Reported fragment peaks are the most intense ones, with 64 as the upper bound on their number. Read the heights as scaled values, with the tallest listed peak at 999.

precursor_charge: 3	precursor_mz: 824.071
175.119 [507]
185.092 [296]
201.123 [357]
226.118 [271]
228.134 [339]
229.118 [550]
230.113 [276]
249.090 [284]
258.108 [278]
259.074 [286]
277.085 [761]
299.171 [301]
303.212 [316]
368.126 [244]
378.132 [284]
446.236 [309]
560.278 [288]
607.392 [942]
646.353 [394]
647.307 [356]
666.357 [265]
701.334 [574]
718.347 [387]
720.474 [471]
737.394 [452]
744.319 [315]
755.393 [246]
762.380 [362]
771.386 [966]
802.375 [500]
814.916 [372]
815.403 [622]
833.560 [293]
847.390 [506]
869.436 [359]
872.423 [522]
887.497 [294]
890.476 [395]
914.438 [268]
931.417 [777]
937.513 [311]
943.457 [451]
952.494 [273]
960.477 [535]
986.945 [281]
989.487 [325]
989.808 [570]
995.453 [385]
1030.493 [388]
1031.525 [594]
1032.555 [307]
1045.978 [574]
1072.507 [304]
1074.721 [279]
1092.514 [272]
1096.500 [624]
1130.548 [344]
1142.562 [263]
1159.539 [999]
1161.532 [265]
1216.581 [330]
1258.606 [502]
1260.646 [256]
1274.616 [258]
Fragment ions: y1 = 175.119, y5 = 560.278, y6 = 647.307, y7 = 718.347, y8 = 847.390, y9 = 960.477, b2 = 299.171, b6 = 755.393, b7 = 869.436
Shortlist:
1. [+57.0215]-IQLDVENPSASEGILEASGEAQR [35%]
Measured neutral mass: 2469.191 Da

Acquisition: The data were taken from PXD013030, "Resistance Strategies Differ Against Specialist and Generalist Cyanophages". Recorded for this sample: organism: Synechococcus; treatment: cyanophage infection. The protein sample was treated with trypsin for digestion. Run on Q Exactive, fragmented with HCD.